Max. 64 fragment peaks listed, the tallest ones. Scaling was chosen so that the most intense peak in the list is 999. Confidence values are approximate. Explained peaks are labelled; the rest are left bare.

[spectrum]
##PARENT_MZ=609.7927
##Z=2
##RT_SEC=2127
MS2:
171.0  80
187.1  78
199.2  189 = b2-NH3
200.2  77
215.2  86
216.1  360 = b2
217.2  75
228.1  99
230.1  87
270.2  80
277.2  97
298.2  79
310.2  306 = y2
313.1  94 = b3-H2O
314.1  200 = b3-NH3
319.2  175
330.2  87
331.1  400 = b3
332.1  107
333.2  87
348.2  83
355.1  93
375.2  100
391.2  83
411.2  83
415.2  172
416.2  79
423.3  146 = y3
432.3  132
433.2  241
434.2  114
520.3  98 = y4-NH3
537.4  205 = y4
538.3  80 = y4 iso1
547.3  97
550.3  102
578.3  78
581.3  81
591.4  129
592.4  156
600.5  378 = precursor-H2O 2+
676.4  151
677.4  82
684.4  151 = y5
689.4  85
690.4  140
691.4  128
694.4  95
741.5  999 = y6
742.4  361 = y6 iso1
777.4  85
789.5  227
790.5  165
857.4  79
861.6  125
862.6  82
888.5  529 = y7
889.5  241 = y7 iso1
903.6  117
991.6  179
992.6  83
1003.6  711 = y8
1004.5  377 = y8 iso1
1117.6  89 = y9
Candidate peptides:
1. TNDFGFNLYK (0.99)
Modifications: none; Matched intensity: 54%; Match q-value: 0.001; Observed mass: 1217.571 Da

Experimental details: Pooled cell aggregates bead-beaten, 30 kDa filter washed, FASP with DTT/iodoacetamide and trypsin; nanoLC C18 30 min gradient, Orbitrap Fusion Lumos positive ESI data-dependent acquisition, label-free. The sample: organism: enrichment culture (Acetobacterium wieringae and Comamonas sp.); material: cells; medium: H2/bicarbonate minimal medium; treatment: isoprene; time: 10 days. Peptides were produced with trypsin as the protease. The fragmentation method was HCD, and the measurements were made on Orbitrap Fusion Lumos. Fragment m/z values are accurate only to about 0.5.